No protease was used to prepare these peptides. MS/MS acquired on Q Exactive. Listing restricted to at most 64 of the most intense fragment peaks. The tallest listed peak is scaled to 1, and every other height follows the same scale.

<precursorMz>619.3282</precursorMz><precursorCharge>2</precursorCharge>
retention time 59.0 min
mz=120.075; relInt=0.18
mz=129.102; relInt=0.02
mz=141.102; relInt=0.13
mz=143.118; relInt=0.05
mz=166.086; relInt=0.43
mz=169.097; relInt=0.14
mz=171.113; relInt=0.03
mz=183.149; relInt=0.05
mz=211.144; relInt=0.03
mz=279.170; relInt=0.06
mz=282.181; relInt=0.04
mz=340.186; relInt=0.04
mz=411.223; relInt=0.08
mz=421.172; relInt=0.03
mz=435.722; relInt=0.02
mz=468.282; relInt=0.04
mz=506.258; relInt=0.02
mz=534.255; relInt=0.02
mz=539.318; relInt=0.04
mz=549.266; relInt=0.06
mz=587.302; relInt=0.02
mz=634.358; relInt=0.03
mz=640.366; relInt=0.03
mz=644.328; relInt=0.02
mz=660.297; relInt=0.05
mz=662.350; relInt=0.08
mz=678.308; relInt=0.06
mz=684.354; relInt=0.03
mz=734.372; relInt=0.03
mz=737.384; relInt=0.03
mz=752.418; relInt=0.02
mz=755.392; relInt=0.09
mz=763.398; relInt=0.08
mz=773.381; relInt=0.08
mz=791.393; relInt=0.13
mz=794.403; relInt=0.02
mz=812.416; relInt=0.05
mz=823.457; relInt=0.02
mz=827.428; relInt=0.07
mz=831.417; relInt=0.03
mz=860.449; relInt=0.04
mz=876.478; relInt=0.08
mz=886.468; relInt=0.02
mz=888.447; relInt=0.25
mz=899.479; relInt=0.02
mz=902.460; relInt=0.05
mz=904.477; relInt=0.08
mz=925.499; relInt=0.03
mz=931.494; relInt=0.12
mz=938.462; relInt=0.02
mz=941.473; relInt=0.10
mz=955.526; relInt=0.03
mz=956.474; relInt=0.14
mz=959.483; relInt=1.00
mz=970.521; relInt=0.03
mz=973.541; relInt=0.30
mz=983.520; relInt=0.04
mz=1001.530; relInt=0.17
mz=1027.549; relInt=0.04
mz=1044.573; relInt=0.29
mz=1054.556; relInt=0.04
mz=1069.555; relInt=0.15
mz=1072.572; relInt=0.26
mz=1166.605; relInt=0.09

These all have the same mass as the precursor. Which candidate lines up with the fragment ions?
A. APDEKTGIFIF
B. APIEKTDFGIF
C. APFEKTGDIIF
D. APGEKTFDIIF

Option B.

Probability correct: 0.99
Identified fragments: a2 at 141.102 | internal GI-CO at 143.118 | y1 at 166.086 | b2 at 169.097 | internal GI at 171.113 | internal PI-CO at 183.149 | internal PI at 211.144 | y2 at 279.170 | b3 at 282.181 | internal PIE at 340.186 | b4 at 411.223 | internal TDFG at 421.172 | internal PIEK at 468.282 | b5 at 539.318 | b6 at 640.366 | internal PIEKTD at 684.354 | b7-H2O at 737.384 | b7 at 755.392 | y7 at 827.428 | b8 at 902.460 | a9 at 931.494 | y8-H2O at 938.462 | b9-H2O at 941.473 | y8 at 956.474 | b9 at 959.483 | a10 at 1044.573 | b10-H2O at 1054.556 | y9 at 1069.555 | b10 at 1072.572 | y10 at 1166.605